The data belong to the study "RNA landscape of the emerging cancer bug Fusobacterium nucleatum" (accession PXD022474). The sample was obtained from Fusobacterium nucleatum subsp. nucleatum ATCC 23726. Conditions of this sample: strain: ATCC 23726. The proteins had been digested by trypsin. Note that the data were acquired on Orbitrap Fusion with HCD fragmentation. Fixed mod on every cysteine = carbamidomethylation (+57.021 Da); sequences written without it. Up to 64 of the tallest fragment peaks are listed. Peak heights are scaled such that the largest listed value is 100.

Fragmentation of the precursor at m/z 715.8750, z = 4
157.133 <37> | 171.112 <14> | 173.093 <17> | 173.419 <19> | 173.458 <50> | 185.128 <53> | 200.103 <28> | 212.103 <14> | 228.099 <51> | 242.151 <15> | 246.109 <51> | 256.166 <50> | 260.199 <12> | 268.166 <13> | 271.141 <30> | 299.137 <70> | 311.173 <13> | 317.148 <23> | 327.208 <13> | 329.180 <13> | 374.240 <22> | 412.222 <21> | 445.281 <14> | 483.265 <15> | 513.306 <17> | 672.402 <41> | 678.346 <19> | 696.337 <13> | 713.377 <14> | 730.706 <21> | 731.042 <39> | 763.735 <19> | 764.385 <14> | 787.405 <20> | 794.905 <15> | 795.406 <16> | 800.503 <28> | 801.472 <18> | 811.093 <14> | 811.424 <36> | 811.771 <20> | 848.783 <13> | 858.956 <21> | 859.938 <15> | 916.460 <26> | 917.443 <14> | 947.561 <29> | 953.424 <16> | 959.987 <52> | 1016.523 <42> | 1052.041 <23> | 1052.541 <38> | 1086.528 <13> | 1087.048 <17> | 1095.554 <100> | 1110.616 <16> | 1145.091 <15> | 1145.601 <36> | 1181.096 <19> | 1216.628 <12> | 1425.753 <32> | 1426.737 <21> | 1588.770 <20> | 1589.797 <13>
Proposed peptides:
1. SGTALAAVSALSDKYGEEYFKNLANLK | high
Mods: none | Precursor error: +1.9 ppm | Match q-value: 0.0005 | Species: Fusobacterium nucleatum
Peak annotations: 1095.554 = y19++ | 299.137 = b4-H2O | 185.128 = int AL | 959.987 = y16++ | 228.099 = b3-H2O | 246.109 = b3 | 256.166 = int ALA | 1016.523 = y17++ | 672.402 = y6 | 731.042 = y19+++ isotope | 1052.541 = y18++ isotope | 157.133 = int AL-CO | 811.424 = b10-H2O | 1145.601 = y20++ isotope | 1425.753 = y12 | 947.561 = y8 | 800.503 = y7 | 916.460 = y15++ | 317.148 = b4 | 1052.041 = y18++ | 374.240 = y3 | 412.222 = b5-H2O | 858.956 = y14++ | 730.706 = y19+++ | 1588.770 = y13 | 787.405 = y21+++ | 763.735 = y20+++ | 173.093 = int TA | 1087.048 = y19-NH3++ | 795.406 = y13++ isotope | 1110.616 = y9 | 794.905 = y13++ | 242.151 = int AAV | 1145.091 = y20++ | 483.265 = b6-H2O | 811.093 = y22+++ | 445.281 = y4 | 713.377 = y12++ | 171.112 = int AV | 329.180 = int AAVS | 848.783 = y23+++ | 1086.528 = b21-NH3++ | 260.199 = y2